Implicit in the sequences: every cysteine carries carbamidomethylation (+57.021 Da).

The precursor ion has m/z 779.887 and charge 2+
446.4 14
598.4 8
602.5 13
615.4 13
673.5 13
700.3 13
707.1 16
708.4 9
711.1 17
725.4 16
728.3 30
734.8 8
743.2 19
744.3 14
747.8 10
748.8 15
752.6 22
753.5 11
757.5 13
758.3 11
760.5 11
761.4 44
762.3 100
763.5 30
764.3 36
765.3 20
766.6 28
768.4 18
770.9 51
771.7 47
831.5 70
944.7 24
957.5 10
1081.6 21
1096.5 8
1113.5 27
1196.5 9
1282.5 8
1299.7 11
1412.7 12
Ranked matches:
1. CTTDHISAAGVWLK 99%
Mods: only the fixed ones
Chemical formula: C68H107N19O21S
Bonds covered: 9 of 13
Protein match: Homocitrate dehydratase, mitochondrial (ACO2, P39533)
Residues: 595-608
Organism: Saccharomyces cerevisiae
Measured neutral mass: 1557.759 Da
Peak assignments: 446.4 y3 | 602.5 y5 | 615.4 b5 | 673.5 y6 | 700.3 a6 or y13++ | 707.1 b13++ | 728.3 b6 | 770.9 precursor-H2O++ | 831.5 y8 | 944.7 y9 | 957.5 b9 | 1081.6 y10 | 1113.5 b11 | 1196.5 y11 | 1299.7 b12 | 1412.7 b13

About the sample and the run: Sample: Saccharomyces cerevisiae. Sample details: run type: fraction series; material: daughter cells; time: one synchronized cell cycle from virgin G1 cells; fraction: 14. enzyme=trypsin. Instrument for these spectra: LTQ Orbitrap. Low-resolution MS/MS; allow 0.5 m/z on fragment masses.